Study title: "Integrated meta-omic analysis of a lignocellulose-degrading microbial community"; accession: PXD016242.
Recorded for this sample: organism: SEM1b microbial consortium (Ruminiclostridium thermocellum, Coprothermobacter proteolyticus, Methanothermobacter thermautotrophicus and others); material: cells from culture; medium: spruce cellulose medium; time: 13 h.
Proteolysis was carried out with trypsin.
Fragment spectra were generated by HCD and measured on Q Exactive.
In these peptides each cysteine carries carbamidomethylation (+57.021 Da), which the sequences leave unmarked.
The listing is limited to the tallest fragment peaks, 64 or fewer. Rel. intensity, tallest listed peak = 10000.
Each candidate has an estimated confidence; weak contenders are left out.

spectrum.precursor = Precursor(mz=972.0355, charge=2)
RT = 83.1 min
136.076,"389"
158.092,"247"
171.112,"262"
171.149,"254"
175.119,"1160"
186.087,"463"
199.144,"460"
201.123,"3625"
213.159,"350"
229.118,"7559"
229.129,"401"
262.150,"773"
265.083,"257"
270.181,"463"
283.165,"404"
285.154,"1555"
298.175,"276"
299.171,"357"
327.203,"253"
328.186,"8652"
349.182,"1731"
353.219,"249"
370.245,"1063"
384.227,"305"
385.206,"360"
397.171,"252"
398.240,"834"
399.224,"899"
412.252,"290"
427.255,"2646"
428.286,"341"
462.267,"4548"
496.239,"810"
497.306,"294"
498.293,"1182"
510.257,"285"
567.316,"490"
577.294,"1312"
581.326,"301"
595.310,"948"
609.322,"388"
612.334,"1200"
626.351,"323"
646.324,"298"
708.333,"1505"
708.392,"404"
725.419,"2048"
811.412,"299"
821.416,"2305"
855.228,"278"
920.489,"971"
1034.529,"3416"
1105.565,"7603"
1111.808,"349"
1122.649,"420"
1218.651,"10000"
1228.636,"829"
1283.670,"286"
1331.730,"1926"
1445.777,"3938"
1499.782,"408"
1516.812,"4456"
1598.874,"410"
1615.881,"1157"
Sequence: DIVVANIIANVIMDISSR [confident, 99%]
Mods: none
Elemental formula: C84H147N23O27S
Precursor mass error: +0.4 ppm
Explained intensity: 89%
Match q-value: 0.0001
Protein match: Ribosomal protein L11 methyltransferase (prmA, A3DF23)
Location: 241-258
Protein's organism: Acetivibrio thermocellus
Observed mass: 1942.056 Da
Matched peaks: 158.092 = y1-NH3, 171.112 = int. VA, 171.149 = int. VV-CO, 175.119 = y1, 186.087 = int. AN, 199.144 = int. VV, 201.123 = a2, 213.159 = int. IV, 229.118 = b2, 262.150 = y2, 270.181 = int. VVA, 285.154 = int. VAN, 299.171 = int. ANI, 327.203 = int. NVI, 328.186 = b3, 349.182 = y3, 384.227 = int. VVAN, 398.240 = int. VANI, 412.252 = int. ANII, 427.255 = b4, 462.267 = y4, 498.293 = b5, 577.294 = y5, 595.310 = b6-NH3, 612.334 = b6, 708.333 = y6, 708.392 = b7-NH3, 725.419 = b7, 821.416 = y7, 920.489 = y8, 1034.529 = y9, 1105.565 = y10, 1122.649 = b11, 1218.651 = y11, 1331.730 = y12, 1445.777 = y13, 1499.782 = y14-NH3, 1516.812 = y14, 1615.881 = y15